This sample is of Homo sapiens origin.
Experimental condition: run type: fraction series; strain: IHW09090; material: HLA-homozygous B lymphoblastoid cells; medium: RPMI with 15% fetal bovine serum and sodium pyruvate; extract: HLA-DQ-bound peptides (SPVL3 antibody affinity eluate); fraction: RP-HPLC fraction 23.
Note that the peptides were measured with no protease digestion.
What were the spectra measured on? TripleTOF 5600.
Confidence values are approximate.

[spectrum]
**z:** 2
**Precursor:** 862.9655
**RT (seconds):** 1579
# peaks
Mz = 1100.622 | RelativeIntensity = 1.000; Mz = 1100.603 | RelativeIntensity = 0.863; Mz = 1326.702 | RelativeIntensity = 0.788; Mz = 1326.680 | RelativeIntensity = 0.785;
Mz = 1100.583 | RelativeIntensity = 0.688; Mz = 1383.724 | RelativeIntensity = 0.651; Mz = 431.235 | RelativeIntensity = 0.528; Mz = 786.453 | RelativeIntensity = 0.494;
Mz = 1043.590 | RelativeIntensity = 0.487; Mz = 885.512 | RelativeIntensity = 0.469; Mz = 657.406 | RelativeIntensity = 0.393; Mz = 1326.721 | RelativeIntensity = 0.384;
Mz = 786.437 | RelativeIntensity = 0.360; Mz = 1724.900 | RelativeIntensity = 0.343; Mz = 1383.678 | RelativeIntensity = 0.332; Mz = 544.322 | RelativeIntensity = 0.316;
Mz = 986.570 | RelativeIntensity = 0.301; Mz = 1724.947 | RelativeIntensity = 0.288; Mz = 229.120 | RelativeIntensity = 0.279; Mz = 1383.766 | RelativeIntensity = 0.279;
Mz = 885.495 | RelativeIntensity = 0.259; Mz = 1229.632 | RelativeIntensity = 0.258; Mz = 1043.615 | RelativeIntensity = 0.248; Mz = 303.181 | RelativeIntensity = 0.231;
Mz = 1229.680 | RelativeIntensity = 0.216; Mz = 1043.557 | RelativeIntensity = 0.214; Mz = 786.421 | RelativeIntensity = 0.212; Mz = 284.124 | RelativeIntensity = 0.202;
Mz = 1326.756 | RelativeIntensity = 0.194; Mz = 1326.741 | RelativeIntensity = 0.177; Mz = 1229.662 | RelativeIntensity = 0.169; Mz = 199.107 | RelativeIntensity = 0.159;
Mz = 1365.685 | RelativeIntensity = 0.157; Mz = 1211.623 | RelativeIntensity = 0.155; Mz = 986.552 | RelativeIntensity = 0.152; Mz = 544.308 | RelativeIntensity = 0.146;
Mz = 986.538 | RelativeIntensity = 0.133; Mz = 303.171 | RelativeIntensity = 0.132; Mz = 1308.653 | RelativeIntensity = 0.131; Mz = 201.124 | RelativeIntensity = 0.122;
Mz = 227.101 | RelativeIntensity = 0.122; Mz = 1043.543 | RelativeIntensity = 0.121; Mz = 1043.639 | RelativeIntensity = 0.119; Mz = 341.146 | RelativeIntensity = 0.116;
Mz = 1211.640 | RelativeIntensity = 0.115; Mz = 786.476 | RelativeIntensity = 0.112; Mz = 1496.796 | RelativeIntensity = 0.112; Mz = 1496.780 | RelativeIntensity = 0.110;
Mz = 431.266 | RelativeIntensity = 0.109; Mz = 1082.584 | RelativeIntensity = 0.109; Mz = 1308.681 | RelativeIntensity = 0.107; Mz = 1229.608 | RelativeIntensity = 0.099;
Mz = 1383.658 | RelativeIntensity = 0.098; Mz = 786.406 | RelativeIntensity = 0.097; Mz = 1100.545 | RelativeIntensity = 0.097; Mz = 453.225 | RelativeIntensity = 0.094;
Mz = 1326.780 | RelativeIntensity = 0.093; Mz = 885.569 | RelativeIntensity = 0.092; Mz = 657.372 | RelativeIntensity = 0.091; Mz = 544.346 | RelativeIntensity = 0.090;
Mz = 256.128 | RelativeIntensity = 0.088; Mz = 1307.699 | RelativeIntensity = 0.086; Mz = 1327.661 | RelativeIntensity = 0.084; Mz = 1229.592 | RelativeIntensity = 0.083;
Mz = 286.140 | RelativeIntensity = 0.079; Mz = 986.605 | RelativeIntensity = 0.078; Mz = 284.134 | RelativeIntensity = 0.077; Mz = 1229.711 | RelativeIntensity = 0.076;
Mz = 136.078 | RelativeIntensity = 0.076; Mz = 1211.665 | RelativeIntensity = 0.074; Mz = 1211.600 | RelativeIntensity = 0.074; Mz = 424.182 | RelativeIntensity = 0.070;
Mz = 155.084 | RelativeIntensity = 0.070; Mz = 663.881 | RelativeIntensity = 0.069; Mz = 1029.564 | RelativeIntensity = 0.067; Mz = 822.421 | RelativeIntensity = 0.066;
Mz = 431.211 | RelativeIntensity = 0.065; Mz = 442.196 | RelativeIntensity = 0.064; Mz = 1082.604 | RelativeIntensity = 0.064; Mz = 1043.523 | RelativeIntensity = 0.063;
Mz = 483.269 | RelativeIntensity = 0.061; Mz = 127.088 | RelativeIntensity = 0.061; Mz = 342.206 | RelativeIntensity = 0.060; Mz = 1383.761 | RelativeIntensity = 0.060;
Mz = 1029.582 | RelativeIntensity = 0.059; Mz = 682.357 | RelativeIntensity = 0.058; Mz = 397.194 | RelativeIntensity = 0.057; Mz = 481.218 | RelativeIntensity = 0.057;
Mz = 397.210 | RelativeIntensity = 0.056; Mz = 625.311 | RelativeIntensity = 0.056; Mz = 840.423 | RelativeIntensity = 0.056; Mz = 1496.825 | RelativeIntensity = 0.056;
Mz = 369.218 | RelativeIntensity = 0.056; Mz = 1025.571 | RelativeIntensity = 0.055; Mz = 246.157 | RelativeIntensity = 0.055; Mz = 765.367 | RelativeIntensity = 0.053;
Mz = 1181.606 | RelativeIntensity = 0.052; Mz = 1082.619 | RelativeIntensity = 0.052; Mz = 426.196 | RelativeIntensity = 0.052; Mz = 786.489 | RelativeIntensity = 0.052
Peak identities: [(201.12, "a2"), (229.12, "b2"), (246.16, "y2"), (284.12, "internal GPE"), (286.14, "internal DLG"), (303.18, "y3"), (341.15, "internal GPEG"), (342.21, "b3"), (397.21, "internal LGPE"), (431.24, "y4"), (442.20, "internal PEGGT"), (544.32, "y5"), (625.31, "b6"), (657.41, "y6"), (786.45, "y7"), (840.42, "b9"), (885.51, "y8"), (986.57, "y9"), (1025.57, "y10-H2O"), (1043.59, "y10"), (1082.60, "y11-H2O"), (1100.60, "y11"), (1181.61, "b12"), (1211.64, "y12-H2O"), (1229.66, "y12"), (1308.68, "y13-H2O"), (1326.70, "y13"), (1365.69, "y14-H2O"), (1383.72, "y14"), (1496.80, "y15")]
Assignment: LDLGPEGGTVELIQGRA
Probability: 99%
Molecular formula: C74H125N21O26; Precursor mass error: +3.5 ppm; Explained intensity: 41%; Protein: Endoglin (ENG, P17813)